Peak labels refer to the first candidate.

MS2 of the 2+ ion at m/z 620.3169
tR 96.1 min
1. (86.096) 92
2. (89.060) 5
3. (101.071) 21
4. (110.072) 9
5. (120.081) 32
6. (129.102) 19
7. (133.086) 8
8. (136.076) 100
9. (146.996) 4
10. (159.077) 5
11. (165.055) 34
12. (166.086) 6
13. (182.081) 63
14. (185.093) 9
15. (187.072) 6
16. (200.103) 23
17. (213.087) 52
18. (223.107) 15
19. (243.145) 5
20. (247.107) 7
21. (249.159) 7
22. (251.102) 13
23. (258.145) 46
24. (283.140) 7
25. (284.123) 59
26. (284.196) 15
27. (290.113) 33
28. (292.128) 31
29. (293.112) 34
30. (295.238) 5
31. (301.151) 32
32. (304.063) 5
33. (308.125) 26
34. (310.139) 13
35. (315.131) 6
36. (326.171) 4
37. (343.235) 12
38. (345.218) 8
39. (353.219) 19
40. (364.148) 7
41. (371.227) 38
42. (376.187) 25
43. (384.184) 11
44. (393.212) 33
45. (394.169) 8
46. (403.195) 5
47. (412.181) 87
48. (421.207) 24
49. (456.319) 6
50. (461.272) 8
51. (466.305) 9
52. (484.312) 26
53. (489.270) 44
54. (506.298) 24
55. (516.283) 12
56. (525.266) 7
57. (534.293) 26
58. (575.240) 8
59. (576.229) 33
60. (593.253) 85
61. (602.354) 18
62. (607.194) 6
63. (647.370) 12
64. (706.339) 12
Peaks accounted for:
- imm(L/I), 86.10
- imm(Q), 101.07
- imm(Y), 136.08
- int(DA-CO), 159.08
- y1, 182.08
- int(PD-CO), 185.09
- int(DA), 187.07
- int(AQ), 200.10
- int(PD), 213.09
- a2, 223.11
- b2, 251.10
- int(SGL), 258.15
- int(PDA), 284.12
- int(GLL), 284.20
- b3-H2O, 290.11
- y2-H2O, 292.13
- y2-NH3, 293.11
- b3, 308.13
- y2, 310.14
- int(DAQ), 315.13
- int(LPD), 326.17
- y3-NH3, 364.15
- int(SGLL), 371.23
- a4, 393.21
- b4-H2O, 403.20
- int(PDAQ), 412.18
- b4, 421.21
- a5, 506.30
- b5-H2O, 516.28
- b5, 534.29
- y5-H2O, 575.24
- y5-NH3, 576.23
- y5, 593.25
- b6, 647.37
- y6, 706.34
Putative peptide: YSGLLLPDAQY (99%)
Elemental formula: C58H86N12O18; Error: +0.8 ppm; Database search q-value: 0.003; Measured neutral mass: 1238.619 Da; Residues the ladder does not order: Y1-S2, P7-A9

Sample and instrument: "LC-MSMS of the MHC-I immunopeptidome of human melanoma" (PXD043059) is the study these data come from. Taxonomy: Homo sapiens. Conditions of this sample: extract: MHC class I immunoprecipitated peptides. Enzyme: none (no digestion step). Data were collected on orbitrap.